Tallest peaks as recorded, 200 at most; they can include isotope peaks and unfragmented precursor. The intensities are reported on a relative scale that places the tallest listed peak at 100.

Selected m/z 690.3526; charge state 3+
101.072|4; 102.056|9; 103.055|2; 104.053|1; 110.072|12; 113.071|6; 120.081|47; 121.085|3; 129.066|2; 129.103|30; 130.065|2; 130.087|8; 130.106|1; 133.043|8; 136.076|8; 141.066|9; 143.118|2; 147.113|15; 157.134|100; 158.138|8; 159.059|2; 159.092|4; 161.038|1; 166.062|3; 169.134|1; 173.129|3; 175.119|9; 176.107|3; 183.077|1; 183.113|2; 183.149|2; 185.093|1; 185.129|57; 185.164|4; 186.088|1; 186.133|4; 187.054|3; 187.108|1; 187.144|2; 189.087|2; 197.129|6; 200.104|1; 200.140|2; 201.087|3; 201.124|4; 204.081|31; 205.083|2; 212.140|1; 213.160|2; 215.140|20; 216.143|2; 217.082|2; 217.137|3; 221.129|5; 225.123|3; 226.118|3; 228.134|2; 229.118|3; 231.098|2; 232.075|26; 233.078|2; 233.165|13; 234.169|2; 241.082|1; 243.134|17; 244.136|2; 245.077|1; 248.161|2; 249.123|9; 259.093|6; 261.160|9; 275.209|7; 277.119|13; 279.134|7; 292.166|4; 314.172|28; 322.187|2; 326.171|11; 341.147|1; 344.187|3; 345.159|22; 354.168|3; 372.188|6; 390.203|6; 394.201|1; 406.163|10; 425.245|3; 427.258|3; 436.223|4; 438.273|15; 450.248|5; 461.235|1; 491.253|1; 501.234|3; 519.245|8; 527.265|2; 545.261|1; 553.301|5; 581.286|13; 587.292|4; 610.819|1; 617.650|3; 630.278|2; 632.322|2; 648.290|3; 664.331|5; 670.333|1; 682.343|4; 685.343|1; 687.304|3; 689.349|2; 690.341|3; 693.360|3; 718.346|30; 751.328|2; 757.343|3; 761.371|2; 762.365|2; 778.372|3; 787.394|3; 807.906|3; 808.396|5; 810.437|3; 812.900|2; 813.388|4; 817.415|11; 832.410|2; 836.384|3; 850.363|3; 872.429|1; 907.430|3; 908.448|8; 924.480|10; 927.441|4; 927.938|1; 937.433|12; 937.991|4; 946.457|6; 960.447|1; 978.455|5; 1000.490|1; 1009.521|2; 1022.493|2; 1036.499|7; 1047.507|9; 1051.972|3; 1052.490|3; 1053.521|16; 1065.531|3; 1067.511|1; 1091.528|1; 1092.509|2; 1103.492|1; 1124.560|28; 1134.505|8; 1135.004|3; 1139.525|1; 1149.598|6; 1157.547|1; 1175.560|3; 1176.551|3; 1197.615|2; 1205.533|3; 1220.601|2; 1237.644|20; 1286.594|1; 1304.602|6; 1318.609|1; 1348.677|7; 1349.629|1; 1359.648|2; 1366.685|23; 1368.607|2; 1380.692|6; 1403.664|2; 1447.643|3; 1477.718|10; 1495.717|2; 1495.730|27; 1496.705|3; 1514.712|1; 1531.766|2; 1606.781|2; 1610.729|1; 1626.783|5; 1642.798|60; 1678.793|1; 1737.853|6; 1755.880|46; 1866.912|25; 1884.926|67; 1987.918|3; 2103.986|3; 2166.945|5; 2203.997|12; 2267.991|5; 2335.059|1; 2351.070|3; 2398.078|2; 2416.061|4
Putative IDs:
1. ALELFEELAENKEDYKK | very strong, 99%
Modifications: none; Mass error: -0.2 ppm; Intensity explained: 61%; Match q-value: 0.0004; Protein match: Heat shock protein 83 (Tb10.26.1080, Q389P1); Location: 395-411; Protein's organism: Trypanosoma brucei; Order not shown by the fragments: A1-L2
Fragment assignments:
mz,ion
102.06,immonium E
120.08,immonium F
121.09,immonium F+i
129.10,y1-H2O
130.09,y1-NH3
130.11,y1-H2O+i
136.08,immonium Y
147.11,y1
157.13,a2
158.14,a2+i
183.08,int(AE-H2O)
185.13,b2
186.13,b2+i
201.09,int(AE)
215.14,int(LE-CO)
216.14,int(LE-CO)+i
217.08,int(ED-CO)
225.12,int(LE-H2O)
231.10,int(EE-CO)
233.17,int(LF-CO)
234.17,int(LF-CO)+i
241.08,int(EE-H2O)
243.13,int(LE)
244.14,int(LE)+i
245.08,int(ED)
249.12,int(FE-CO)
259.09,int(EE)
261.16,int(LF)
275.21,y2
277.12,int(FE)
292.17,int(YK)
314.17,b3
372.19,int(ENK)
390.20,int(ELF)
406.16,int(FEE)
427.26,b4
438.27,y3
501.23,int(ENKE)
519.25,int(ELFE)
527.27,y8²⁺
553.30,y4
610.82,y10-NH3²⁺
664.33,y5-H2O
682.34,y5
810.44,y6
812.90,y13-H2O²⁺
813.39,y13-NH3²⁺
832.41,b7
924.48,y7
1036.50,y8-NH3
1053.52,y8
1124.56,y9
1237.64,y10
1348.68,y11-H2O
1366.69,y11
1477.72,y12-H2O
1495.73,y12
1642.80,y13
1755.88,y14
1866.91,y15-H2O
1884.93,y15

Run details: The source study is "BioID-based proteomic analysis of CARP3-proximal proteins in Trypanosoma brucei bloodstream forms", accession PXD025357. Sample from Trypanosoma brucei. The sample: material: cells; time: bloodstream form. Enzyme used for proteolysis: trypsin. The measurements were made on Q Exactive. The software merged each recognised isotope cluster into one peak at charge 1.